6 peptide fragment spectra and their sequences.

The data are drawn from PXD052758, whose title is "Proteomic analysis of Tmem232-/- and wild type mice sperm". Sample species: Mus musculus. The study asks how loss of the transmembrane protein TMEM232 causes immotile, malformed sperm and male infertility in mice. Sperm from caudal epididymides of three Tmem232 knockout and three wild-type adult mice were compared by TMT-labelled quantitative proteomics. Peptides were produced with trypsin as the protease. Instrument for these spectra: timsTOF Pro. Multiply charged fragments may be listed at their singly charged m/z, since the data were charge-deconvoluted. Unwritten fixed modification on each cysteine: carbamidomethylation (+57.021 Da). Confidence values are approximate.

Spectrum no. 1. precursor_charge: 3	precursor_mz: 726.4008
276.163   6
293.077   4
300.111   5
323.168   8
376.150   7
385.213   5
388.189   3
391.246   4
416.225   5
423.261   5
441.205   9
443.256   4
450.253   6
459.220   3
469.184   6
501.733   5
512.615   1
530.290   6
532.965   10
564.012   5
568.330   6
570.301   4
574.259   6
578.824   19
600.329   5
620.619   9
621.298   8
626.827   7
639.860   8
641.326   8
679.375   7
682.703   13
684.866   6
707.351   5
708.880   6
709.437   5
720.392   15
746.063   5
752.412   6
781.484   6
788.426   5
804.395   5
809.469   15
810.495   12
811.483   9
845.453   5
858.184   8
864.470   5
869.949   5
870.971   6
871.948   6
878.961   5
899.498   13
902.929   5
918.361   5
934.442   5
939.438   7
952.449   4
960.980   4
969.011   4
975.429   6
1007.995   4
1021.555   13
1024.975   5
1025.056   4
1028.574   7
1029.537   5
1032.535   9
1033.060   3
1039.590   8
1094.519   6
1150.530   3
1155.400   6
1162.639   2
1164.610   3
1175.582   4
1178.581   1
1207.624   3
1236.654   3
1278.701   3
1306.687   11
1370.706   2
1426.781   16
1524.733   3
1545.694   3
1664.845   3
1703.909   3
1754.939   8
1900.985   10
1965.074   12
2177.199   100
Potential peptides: {"LTDIRPIPDKEFVETYIK": "90%"}
Intensity explained: 36%
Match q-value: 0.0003
Source protein: Syndetin (Vps50, Q8CI71)
Organism: Mus musculus
Neutral mass: 2176.181 Da
What each peak is: 423.261 [y3] | 443.256 [b4] | 450.253 [y7(2+)] | 570.301 [y9-NH3(2+)] | 578.824 [y9(2+)] | 639.860 [b11(2+)] | 679.375 [b6-NH3] | 684.866 [y11(2+)] | 720.392 [p-H2O(3+)] | 752.412 [y6] | 899.498 [y7] | 1021.555 [b9] | 1032.535 [y17(2+)] | 1278.701 [b11] | 1754.939 [b15] | 1900.985 [b16-NH3] | 2177.199 [p]

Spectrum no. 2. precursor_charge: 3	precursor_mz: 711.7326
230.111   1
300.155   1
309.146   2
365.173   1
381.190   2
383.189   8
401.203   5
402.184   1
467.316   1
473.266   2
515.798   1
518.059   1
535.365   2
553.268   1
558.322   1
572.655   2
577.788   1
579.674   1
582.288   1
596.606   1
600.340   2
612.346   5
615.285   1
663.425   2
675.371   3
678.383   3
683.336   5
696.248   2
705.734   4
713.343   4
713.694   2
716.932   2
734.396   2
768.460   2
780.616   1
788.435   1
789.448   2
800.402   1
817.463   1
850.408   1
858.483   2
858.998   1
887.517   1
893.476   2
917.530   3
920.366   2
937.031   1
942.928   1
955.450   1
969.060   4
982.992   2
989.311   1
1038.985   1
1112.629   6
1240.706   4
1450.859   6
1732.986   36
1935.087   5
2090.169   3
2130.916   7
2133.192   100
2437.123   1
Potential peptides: {"TPTTPGQPLKPQVITTPTQK": "90%"}
Intensity explained: 73%
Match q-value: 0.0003
Source protein: Golgi associated RAB2 interactor family member 5B (Garin5b, L7N480)
Organism: Mus musculus
Neutral mass: 2132.176 Da
What each peak is: 300.155 [b3] | 383.189 [b4-H2O] | 401.203 [b4] | 473.266 [y4] | 582.288 [PTTPGQ internal] | 612.346 [y11-NH3(2+)] | 675.371 [y6] | 683.336 [b7] | 705.734 [p-H2O(3+)] | 716.932 [y13-H2O(2+)] | 858.483 [y16-NH3(2+)] | 887.517 [y8] | 893.476 [b9] | 917.530 [y17(2+)] | 1112.629 [y10] | 1240.706 [y11] | 1450.859 [y13] | 1732.986 [y16] | 1935.087 [y18] | 2133.192 [p]

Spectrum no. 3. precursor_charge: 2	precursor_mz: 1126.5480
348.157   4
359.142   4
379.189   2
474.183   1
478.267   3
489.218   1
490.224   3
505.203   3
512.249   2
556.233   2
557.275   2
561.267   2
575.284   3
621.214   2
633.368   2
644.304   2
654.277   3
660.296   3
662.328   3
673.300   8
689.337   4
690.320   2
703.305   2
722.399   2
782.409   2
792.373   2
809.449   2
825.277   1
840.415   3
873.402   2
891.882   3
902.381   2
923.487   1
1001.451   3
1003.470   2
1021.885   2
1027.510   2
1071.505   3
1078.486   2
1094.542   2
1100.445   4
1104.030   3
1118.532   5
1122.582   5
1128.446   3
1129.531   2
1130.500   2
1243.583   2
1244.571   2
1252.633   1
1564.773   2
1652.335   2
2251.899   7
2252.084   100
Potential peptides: {"ISM[Oxidation]INNPSQEISDSSTPIFR": "90%"}
Intensity explained: 55%
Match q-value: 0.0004
Source protein: UDP-glucose:glycoprotein glucosyltransferase 1 (Uggt1, Q6P5E4)
Organism: Mus musculus
Neutral mass: 2251.081 Da
What each peak is: 348.157 [b3] | 557.275 [b5-H2O] | 575.284 [b5] | 633.368 [y5] | 689.337 [b6] | 873.402 [b8] | 1001.451 [b9] | 1094.542 [p-CH4SO(2+)] | 1122.582 [y10] | 1130.500 [b10] | 1243.583 [b11] | 2252.084 [p]

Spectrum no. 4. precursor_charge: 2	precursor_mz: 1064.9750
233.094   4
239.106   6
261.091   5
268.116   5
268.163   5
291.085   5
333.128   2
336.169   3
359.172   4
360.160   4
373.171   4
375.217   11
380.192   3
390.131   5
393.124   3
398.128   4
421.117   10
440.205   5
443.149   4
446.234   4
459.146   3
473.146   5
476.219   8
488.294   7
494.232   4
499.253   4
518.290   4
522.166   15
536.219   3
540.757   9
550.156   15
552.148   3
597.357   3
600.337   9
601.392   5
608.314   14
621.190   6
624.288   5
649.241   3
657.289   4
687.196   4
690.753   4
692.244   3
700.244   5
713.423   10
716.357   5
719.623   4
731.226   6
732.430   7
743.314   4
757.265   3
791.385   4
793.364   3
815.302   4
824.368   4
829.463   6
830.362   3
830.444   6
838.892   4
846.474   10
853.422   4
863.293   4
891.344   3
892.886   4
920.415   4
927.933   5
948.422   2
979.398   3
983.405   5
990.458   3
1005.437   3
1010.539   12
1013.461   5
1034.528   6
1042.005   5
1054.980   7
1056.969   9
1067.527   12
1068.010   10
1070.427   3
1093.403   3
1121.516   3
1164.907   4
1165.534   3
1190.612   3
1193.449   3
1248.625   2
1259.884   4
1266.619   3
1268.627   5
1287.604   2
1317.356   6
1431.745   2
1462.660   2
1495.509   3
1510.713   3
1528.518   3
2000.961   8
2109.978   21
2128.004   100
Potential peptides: {"CEMEAQNQEYNMLLDIK": "90%"}
Intensity explained: 19%
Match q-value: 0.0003
Source protein: Keratin, type I cytoskeletal 15 (Krt15, Q61414)
Organism: Mus musculus
Neutral mass: 2127.935 Da
What each peak is: 375.217 [y3] | 393.124 [a3] | 421.117 [b3] | 488.294 [y4] | 522.166 [a4] | 550.156 [b4] | 601.392 [y5] | 621.190 [b5] | 731.226 [b6-H2O] | 732.430 [y6] | 829.463 [y7-NH3] | 846.474 [y7] | 863.293 [b7] | 920.415 [y15(2+)] | 1248.625 [y10-H2O] | 1266.619 [y10] | 1528.518 [b12]

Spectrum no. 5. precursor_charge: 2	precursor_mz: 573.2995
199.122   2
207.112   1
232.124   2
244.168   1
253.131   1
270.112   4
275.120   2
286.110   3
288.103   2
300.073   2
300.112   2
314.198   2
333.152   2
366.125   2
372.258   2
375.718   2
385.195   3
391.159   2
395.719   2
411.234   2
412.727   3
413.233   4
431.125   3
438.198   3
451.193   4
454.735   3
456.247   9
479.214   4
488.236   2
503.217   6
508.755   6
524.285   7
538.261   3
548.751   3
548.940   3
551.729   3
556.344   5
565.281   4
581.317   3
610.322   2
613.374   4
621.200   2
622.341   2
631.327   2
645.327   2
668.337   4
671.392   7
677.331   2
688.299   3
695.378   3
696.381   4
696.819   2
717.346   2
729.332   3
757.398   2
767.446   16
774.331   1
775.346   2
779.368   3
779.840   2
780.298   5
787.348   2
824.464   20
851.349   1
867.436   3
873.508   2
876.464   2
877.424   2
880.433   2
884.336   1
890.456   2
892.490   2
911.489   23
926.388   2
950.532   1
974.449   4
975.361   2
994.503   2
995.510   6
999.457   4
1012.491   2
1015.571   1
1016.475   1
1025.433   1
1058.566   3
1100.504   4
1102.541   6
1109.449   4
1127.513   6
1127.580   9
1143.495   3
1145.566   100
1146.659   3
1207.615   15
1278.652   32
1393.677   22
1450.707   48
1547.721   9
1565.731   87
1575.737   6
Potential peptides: {"SFSGPGGPSKPK": "90%"}
Intensity explained: 14%
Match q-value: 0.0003
Source protein: Tether containing UBX domain for GLUT4 (Aspscr1, Q8VBT9)
Organism: Mus musculus
Neutral mass: 1144.584 Da
What each peak is: 207.112 [a2] | 244.168 [y2] | 372.258 [y3] | 375.718 [y8-NH3(2+)] | 412.727 [y9(2+)] | 456.247 [y10(2+)] | 556.344 [y5] | 613.374 [y6] | 767.446 [y8] | 774.331 [b9] | 824.464 [y9] | 911.489 [y10] | 1058.566 [y11]

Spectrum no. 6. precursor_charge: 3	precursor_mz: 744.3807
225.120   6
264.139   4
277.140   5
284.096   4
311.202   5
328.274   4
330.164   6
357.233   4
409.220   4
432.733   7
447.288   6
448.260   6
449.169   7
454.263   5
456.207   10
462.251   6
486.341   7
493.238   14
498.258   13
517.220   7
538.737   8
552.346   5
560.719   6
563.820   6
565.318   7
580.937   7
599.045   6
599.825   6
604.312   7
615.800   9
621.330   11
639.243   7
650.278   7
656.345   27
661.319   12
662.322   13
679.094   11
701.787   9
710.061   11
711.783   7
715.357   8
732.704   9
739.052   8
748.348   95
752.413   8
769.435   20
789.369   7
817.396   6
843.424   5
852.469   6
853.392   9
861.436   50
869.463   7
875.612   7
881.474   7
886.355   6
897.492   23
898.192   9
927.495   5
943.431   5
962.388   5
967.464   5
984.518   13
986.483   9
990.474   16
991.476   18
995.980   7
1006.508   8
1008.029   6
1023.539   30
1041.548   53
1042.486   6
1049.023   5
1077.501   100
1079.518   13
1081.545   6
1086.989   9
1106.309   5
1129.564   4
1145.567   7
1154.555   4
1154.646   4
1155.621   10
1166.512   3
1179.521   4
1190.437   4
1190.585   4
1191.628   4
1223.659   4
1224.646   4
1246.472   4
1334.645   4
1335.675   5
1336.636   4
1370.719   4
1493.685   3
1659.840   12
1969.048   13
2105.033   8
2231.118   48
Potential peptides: {"KLNWNLQSGISELSYWHR": "99%"}
Intensity explained: 54%
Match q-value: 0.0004
Source protein: Phospholipase B1, membrane-associated (Plb1, Q3TTY0)
Organism: Mus musculus
Neutral mass: 2230.120 Da
What each peak is: 330.164 [ISE internal] | 498.258 [y3] | 615.800 [y10-NH3(2+)] | 621.330 [b11(2+)] | 656.345 [b5] | 661.319 [y4] | 748.348 [y5] | 752.413 [b6-NH3] | 769.435 [b6] | 843.424 [y6-H2O] | 861.436 [y6] | 897.492 [b7] | 984.518 [b8] | 986.483 [y16-H2O(2+)] | 990.474 [y7] | 991.476 [y7 isotope] | 1023.539 [b9-H2O] | 1041.548 [b9] | 1077.501 [y8] | 1154.646 [b10] | 1190.585 [y9] | 1223.659 [b11-H2O] | 1224.646 [b11-NH3] | 1334.645 [y11] | 1370.719 [b12] | 2231.118 [p]